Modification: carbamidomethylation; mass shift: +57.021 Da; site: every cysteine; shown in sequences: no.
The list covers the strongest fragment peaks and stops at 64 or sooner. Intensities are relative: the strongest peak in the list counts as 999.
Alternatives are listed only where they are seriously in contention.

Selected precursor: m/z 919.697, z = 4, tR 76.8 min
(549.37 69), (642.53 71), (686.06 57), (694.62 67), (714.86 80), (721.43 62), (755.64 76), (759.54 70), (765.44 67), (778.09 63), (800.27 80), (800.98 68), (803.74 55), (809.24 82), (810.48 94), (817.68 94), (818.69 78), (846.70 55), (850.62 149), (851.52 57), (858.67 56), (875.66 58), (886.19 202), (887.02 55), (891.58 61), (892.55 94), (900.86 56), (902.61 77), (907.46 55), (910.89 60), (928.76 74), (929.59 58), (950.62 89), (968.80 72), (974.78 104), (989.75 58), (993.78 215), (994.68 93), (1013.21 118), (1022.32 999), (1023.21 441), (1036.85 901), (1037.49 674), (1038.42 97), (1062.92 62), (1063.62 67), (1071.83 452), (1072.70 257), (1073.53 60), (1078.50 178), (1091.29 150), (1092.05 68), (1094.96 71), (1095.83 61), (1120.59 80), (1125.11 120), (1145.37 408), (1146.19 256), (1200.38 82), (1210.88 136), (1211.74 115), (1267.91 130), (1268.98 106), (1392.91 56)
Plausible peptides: {"LSKAEILSNWNMFVGSQATNYGEDLTRHHDEL": 0.90}
PTMs: none
Chemical formula: C160H243N45O53S
Theoretical neutral mass: 3674.7424 Da
Intensity explained: 36%
Cleavages seen: 11 of 31
Identified fragments:
907.46: y7
850.62: y14++
886.19: y15++
993.78: y17++
1022.32: y18++
1071.83: y19++
714.86: y19+++
1145.37: y20++
1210.88: y21++
1267.91: y22++
974.78: y25+++
642.53: b6
755.64: b7
817.68: b14++
1013.21: y18-H2O++

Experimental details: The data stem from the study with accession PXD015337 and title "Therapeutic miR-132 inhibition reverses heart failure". The sample was taken from Rattus norvegicus. Recorded for this sample: material: neonatal rat cardiomyocytes, membrane protein fraction. Protease for the digest: trypsin. The instrument in this experiment was Orbitrap Fusion Lumos. Fragment tolerance: 0.5 m/z.